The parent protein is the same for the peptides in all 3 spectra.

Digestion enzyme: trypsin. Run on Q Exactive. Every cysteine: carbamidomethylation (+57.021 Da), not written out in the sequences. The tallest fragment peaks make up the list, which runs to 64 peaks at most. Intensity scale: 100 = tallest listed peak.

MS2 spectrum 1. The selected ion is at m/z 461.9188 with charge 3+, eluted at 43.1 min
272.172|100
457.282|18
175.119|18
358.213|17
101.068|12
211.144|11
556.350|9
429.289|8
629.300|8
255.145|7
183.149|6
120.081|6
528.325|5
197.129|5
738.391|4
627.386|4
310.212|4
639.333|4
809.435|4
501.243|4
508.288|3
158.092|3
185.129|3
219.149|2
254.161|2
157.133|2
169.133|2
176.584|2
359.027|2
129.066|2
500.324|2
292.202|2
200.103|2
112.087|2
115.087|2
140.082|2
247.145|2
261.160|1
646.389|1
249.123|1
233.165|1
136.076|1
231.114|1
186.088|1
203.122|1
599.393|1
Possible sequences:
#1 VPLFVAQGANDPR | 0.99
Fragment annotation: 112.087 [imm R-NH3] | 120.081 [imm F] | 129.066 [internal GA] | 158.092 [y1-NH3] | 169.133 [a2] | 175.119 [y1] | 183.149 [internal PL-CO] | 186.088 [internal QG] | 197.129 [b2] | 200.103 [internal AQ] | 211.144 [internal PL] | 219.149 [internal FV-CO] | 233.165 [internal LF-CO] | 247.145 [internal FV] | 254.161 [y2-H2O] | 255.145 [y2-NH3] | 261.160 [internal LF] | 272.172 [y2] | 292.202 [b3-H2O] | 310.212 [b3] | 358.213 [internal PLF] | 429.289 [a4] | 457.282 [b4] | 501.243 [y4] | 556.350 [b5] | 599.393 [a6] | 627.386 [b6] | 629.300 [y6]

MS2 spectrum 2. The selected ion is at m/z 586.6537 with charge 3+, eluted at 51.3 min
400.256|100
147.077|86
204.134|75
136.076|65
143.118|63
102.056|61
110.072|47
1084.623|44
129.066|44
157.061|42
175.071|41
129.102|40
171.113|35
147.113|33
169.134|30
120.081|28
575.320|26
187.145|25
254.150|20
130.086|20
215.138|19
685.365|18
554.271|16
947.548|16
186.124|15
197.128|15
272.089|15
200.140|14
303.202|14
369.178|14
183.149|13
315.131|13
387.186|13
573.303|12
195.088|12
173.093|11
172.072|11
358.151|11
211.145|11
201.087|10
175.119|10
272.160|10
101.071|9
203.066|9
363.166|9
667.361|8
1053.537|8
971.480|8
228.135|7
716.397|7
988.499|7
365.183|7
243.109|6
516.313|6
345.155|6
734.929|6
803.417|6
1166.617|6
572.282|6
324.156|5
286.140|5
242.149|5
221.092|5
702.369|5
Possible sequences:
#1 SSDGLTIHGYLTLPVGK | 0.99
Fragment annotation: 110.072 [imm H] | 129.102 [y1-H2O] | 130.086 [y1-NH3] | 136.076 [imm Y] | 143.118 [internal GL-CO] | 147.077 [a2] | 147.113 [y1] | 157.061 [b2-H2O] | 169.134 [internal PV-CO] | 171.113 [internal GL] | 175.071 [b2] | 183.149 [internal LP-CO] | 186.124 [y2-H2O] | 187.145 [internal LT-CO] | 195.088 [internal HG] | 197.128 [internal PV] | 203.066 [internal SD] | 204.134 [y2] | 211.145 [internal LP] | 215.138 [internal LT] | 221.092 [internal GY] | 254.150 [internal PVG] | 272.089 [b3-H2O] | 272.160 [internal GLT] | 286.140 [internal DGL] | 303.202 [y3] | 358.151 [internal HGY] | 387.186 [internal DGLT] | 400.256 [y4] | 734.929 [y14 2+] | 947.548 [y9] | 1084.623 [y10]

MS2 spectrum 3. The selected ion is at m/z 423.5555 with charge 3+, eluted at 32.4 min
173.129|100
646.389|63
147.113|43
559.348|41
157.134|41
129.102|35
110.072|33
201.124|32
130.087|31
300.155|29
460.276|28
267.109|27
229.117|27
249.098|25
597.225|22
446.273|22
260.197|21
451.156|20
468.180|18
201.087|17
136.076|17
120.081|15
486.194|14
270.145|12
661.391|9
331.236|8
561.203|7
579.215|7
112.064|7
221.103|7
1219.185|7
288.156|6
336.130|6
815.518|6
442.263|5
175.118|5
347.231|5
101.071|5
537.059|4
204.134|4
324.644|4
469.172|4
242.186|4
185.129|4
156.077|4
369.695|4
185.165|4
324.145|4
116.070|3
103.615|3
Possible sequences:
#1 EHSDQIVEALK | 0.99
Fragment annotation: 101.071 [imm Q] | 110.072 [imm H] | 129.102 [y1-H2O] | 130.087 [y1-NH3] | 147.113 [y1] | 242.186 [y2-H2O] | 249.098 [b2-H2O] | 260.197 [y2] | 267.109 [b2] | 300.155 [internal VEA] | 331.236 [y3] | 336.130 [b3-H2O] | 442.263 [y4-H2O] | 451.156 [b4-H2O] | 460.276 [y4] | 469.172 [b4] | 559.348 [y5] | 579.215 [b5-H2O] | 597.225 [b5]

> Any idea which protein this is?
Peptidase S9 prolyl oligopeptidase active sitedomain-containing protein (TPE_2272, S6A4T1, Treponema pedis).

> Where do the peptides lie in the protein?
SSDGLTIHGYLTLPVGK (383-399), VPLFVAQGANDPR (567-579), EHSDQIVEALK (583-593).

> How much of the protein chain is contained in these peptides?
Covered: 41 of 634 residues = 6%.